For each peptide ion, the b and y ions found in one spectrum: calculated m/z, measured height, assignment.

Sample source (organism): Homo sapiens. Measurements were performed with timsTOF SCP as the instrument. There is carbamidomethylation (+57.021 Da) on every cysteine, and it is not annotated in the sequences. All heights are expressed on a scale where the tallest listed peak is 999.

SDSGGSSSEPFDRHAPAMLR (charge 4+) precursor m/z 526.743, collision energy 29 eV
404.1412 631 b5
419.2435 999 y3
476.2689 913 y8^2
490.2806 386 y4
587.3334 705 y5
607.3166 496 y10^2
655.8430 662 y11^2
658.3705 539 y6
720.3643 545 y12^2
763.8802 631 y13^2
807.3963 674 y14^2
850.9123 545 y15^2
879.4230 478 y16^2
907.9338 478 y17^2

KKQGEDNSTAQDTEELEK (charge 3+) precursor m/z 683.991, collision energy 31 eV
343.6770 545 b6^2
389.2395 340 y3
432.2033 450 y7^2
494.7383 400 b9^2
496.2326 386 y8^2
518.2820 795 y4
530.2569 826 b10^2
531.7511 999 y9^2
571.3198 91 b5
582.2750 527 y10^2
594.2862 340 b11^2
647.3246 309 y5
651.7997 472 b12^2
686.3468 549 b6
748.3723 318 y6
800.3897 309 b7
831.3661 636 b15^2
863.3993 82 y7
887.4218 313 b8
887.9081 404 b16^2
961.4347 477 y17^2
988.4694 168 b9
991.4578 300 y8
1059.5065 404 b10
1062.4950 245 y9
1163.5426 277 y10

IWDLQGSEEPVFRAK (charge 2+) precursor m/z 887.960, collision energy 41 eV
300.1707 353 b2
415.1976 357 b3
521.3195 332 y4
528.2817 203 b4
656.3402 107 b5
717.4406 999 y6
929.4363 257 b8
1062.5579 289 y9
1247.6378 193 y11

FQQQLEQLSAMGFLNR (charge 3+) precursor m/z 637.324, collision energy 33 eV
276.1343 533 b2
289.1619 655 y2
402.2459 554 y3
404.1928 554 b3
504.7684 938 y9^2
532.2514 702 b4
549.3143 925 y4
606.3358 999 y5
645.3355 486 b5
737.3763 891 y6
774.3781 175 b6
808.4134 527 y7
895.4454 594 y8
902.4366 513 b7
1008.5295 587 y9
1136.5881 742 y10
1173.5898 419 b10

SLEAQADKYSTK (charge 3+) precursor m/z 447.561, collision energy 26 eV
248.1605 152 y2
330.1660 274 b3
335.1925 262 y3
371.1925 597 y6^2
470.7404 835 y8^2
498.2558 999 y4
506.2589 987 y9^2
570.7802 835 y10^2
600.2988 274 b6
626.3508 493 y5
627.3223 652 y11^2
741.3777 548 y6
812.4149 865 y7
940.4734 542 y8
1011.5106 299 y9

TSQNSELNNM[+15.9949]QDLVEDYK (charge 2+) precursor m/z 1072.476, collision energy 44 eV
310.1761 975 y2
425.2031 596 y3
518.2205 467 b5
554.2457 370 y4
647.2631 387 b6
653.3141 758 y5
760.3472 999 b7
1135.4684 411 b10
1156.5190 572 y9
1384.6050 411 y11

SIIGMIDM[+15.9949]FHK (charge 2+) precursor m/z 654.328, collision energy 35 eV
314.2074 999 b3
371.2289 393 b4
578.2755 393 y4
693.3025 768 y5
937.4270 307 y7
994.4485 470 y8
1107.5326 521 y9